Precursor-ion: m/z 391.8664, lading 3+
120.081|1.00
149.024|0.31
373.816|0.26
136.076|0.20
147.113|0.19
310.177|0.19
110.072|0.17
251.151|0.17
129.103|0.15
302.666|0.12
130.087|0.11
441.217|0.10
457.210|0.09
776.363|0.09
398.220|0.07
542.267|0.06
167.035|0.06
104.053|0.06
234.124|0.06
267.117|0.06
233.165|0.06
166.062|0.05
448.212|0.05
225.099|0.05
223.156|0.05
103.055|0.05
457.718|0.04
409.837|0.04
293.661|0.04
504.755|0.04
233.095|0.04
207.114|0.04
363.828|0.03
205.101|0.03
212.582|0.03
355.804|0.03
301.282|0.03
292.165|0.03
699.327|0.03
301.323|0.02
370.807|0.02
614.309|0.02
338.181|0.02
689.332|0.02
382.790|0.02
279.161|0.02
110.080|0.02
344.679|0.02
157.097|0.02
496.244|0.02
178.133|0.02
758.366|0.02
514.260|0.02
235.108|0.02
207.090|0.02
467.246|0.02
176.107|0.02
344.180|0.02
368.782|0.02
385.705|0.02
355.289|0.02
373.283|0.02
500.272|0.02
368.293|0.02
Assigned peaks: 104.053 = immonium M, 110.072 = immonium H, 120.081 = immonium F, 129.103 = y1-H2O, 130.087 = y1-NH3, 136.076 = immonium Y, 147.113 = y1, 205.101 = TM-CO internal, 207.090 = HS-H2O internal, 207.114 = SF-CO internal, 223.156 = LH-CO internal, 225.099 = HS internal, 233.095 = TM internal, 233.165 = a2, 234.124 = b4-H2O 2+, 235.108 = SF internal, 251.151 = LH internal, 292.165 = y2-H2O, 310.177 = y2, 338.181 = LHS internal, 398.220 = b3, 441.217 = y3, 448.212 = y7-H2O 2+, 457.210 = y7 2+, 467.246 = b4-H2O, 504.755 = y8-H2O 2+, 542.267 = y4, 614.309 = b5-H2O, 689.332 = y5, 758.366 = y6-H2O, 776.363 = y6
Ranking:
1. FLHSFTMYK, 99%
PTMs: none | Elemental formula: C57H80N12O13S | Calculated mass: 1172.5689 Da | Precursor error: +7.2 ppm | Share of listed intensity explained: 68% | Backbone bonds with an ion: 7 of 8 | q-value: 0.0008 | From protein: Tumor necrosis factor receptor superfamily member 11B (TNFRSF11B, O00300) | Protein positions: 371-379 | Protein's organism: Homo sapiens | Neutral mass: 1172.577 Da

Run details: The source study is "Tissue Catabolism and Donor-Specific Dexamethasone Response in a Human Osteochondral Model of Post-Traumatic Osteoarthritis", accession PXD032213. The sample material stems from Homo sapiens. enzyme=trypsin. The instrument in this experiment was Q Exactive HF-X; ions were fragmented by HCD.